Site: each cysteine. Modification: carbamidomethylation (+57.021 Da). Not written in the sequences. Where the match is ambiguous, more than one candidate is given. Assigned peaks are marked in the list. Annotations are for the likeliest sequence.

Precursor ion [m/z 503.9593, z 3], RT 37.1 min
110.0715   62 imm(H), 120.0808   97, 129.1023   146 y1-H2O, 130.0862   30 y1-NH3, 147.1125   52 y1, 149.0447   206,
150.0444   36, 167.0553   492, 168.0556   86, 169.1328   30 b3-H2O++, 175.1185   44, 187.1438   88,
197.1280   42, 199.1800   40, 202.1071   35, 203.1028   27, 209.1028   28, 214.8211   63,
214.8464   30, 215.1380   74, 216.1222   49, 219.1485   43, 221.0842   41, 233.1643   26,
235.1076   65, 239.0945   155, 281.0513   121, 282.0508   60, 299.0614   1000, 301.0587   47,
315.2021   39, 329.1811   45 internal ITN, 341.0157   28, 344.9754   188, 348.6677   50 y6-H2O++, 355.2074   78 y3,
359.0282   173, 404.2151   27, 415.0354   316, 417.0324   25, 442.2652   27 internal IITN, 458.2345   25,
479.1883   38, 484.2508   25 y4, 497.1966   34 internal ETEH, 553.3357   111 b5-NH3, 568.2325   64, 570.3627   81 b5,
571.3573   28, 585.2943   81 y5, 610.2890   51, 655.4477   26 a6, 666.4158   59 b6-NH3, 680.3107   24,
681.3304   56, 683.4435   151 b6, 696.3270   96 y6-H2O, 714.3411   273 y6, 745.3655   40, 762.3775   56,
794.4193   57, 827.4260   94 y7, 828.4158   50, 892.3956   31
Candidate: KIITNLIETEHAK (confidence 99%)
Mods: none | Theoretical neutral mass: 1508.8562 Da | Intensity explained: 26% | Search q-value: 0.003 | From protein: Protein RED1 (RED1, P14291) | Residues: 136-148 | Protein's organism: Saccharomyces cerevisiae

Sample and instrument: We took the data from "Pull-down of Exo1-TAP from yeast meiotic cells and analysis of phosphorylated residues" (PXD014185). Species: Saccharomyces cerevisiae. Sample details: strain: VBD2070; material: meiotic cells; genotype: ndt80 deletion, Exo1-TAP, inducible CDC5; treatment: CDC5 induction; time: 8 h 15 min in meiosis (1 h 15 min after CDC5 induction); medium: sporulation medium; extract: Exo1-TAP pull-down, excised gel band. Digestion protease: trypsin. MS/MS on Q Exactive HF-X, fragmentation by HCD.